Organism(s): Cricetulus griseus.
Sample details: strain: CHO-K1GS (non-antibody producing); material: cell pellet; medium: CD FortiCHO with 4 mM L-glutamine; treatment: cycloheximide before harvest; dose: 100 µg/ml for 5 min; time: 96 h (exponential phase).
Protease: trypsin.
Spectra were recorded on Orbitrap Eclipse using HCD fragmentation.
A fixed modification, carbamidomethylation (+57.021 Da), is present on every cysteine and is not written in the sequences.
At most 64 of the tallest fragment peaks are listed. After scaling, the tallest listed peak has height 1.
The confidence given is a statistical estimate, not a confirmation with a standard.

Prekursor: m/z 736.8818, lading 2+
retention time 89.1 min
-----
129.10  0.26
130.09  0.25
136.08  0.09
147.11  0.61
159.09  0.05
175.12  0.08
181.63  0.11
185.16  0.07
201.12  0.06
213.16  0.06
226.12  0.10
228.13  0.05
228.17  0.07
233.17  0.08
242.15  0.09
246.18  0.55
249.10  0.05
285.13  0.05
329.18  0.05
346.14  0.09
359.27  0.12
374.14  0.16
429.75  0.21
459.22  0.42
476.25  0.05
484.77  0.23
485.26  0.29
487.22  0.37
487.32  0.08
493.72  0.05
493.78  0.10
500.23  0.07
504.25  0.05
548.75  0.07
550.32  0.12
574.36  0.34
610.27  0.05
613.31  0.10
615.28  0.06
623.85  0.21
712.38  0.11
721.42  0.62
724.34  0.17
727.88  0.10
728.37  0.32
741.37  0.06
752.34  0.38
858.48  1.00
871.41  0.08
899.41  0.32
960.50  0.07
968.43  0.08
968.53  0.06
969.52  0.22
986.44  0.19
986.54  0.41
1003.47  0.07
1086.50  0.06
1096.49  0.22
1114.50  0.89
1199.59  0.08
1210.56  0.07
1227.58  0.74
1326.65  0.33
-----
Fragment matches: y1 = 147.11, y2 = 246.18, y3 = 359.27, y4 = 487.32, y5 = 574.36, y6 = 721.42, y7 = 858.48, y7++ = 429.75, y8 = 986.54, y8++ = 493.78, y9++ = 550.32, y10++ = 623.85, b3 = 374.14, b4 = 487.22, b5 = 615.28, b6 = 752.34, b7 = 899.41, b8 = 986.44, b8++ = 493.72, b9 = 1114.50, b10 = 1227.58, b11 = 1326.65, y1-H2O = 129.10, y1-NH3 = 130.09, y2-H2O = 228.17, y8-H2O = 968.53, y8-NH3 = 969.52, y8-H2O++ = 484.77, y8-NH3++ = 485.26, b8-H2O = 968.43, b9-H2O = 1096.49, b9-H2O++ = 548.75, b10-NH3 = 1210.56, a3 = 346.14, a4 = 459.22, a6 = 724.34, a7 = 871.41, a9 = 1086.50, a10 = 1199.59, parent-H2O++ = 727.88, parent-NH3++ = 728.37, IV-CO internal = 185.16, IV internal = 213.16, IQ internal = 242.15, HF internal = 285.13, SQI internal = 329.18, FSQI internal = 476.25, QHFS internal = 500.23, DFIQ internal = 504.25
Matches:
* (pyro)-QDFIQHFSQIVK [confident]
Calculated monoisotopic mass: 1471.7460 Da | Explained intensity: 91%